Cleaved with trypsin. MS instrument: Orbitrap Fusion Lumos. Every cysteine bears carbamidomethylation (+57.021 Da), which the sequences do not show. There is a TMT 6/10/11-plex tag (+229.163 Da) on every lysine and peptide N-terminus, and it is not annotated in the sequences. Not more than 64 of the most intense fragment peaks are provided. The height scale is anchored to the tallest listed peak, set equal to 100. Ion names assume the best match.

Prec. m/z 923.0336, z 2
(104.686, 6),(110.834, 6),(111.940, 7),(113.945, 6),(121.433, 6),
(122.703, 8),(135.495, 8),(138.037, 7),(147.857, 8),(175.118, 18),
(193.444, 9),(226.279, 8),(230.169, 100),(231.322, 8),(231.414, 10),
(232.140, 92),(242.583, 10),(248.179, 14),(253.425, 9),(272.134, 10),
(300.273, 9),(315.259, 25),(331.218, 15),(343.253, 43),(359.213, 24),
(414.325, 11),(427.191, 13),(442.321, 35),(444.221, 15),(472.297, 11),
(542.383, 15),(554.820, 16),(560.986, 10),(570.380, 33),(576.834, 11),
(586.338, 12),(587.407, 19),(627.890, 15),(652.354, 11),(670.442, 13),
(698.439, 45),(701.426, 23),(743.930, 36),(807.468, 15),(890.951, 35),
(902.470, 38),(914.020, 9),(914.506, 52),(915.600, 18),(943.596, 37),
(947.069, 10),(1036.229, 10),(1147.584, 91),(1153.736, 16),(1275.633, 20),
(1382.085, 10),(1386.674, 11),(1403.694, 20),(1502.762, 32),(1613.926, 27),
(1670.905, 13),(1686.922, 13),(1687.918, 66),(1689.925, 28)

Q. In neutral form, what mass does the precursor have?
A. Computed: 1844.053 Da. Method: (m/z − 1.00728) × 2.

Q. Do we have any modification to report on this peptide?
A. No, none to report.

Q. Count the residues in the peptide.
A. A total of 12 residues.

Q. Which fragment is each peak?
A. 175.118 -> y1 +R | 232.140 -> y2 +G | 444.221 -> y4 +PD | 902.470 -> y8 | 743.930 -> y11 2+ +LNK | 359.213 -> b1 +E | 472.297 -> b2 +L | 586.338 -> b3 +N | 943.596 -> b4 +K | 1153.736 -> b6 +PI | 627.890 -> b7 2+ +T | 701.426 -> b8 2+ +F | 1613.926 -> b10 +PD | 807.468 -> b10 2+ | 427.191 -> y4-NH3 | 331.218 -> a1 | 915.600 -> a4 | 914.020 -> precursor-H2O 2+ | 230.169 -> cleaved tag

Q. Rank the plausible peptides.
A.
  ELNKPITFPDGR (0.99)

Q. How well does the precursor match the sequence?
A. m/z calculated: 923.0354. Resulting error: -1.9 ppm.